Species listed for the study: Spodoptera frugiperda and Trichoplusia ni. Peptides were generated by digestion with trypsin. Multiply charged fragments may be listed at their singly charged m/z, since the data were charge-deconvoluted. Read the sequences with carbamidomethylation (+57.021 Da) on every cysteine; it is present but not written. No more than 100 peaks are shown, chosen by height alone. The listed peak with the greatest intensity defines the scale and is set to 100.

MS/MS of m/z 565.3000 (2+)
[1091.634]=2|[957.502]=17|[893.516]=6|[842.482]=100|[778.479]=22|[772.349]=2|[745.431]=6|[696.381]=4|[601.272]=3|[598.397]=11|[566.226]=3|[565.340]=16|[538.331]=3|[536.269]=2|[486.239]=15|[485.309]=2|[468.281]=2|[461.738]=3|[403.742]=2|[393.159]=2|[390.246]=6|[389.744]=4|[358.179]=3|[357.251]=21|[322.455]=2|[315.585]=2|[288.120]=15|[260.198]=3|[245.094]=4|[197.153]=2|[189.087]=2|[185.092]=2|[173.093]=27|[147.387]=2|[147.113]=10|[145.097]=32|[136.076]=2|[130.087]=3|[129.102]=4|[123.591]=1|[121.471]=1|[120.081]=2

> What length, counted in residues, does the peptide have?
Its length is 10 residues.

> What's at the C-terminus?
It is lysine (K).

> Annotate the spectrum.
y1 = 147.113; y2 = 260.198; y3 = 357.251; y4 = 485.309; y5 = 598.397; y6 = 745.431; y7 = 842.482; y8 = 957.502; b2 = 173.093; b3 = 288.120; y1-18 = 129.102; y1-17 = 130.087; y4-17 = 468.281; y7-64 = 778.479; y8-64 = 893.516; a2 = 145.097; int PM[Oxidation] = 245.094; int PM[Oxidation]L = 358.179; int PM[Oxidation]LQ = 486.239; int PM[Oxidation]LQPL = 696.381

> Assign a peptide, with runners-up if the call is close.
TADPM[Oxidation]LQPLK [99%]

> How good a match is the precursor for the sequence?
The m/z calculates to 565.2997, so the error is +0.5 ppm.

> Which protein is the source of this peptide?
Coatomer subunit epsilon (LOC118273993, A0A9R0EBI3, Spodoptera frugiperda), residues 67 to 76 (other genes whose proteins hold it: 1).

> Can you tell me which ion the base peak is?
That's y7 at m/z 842.482, in other words the last 7 residues (PMLQPLK), charge 1+.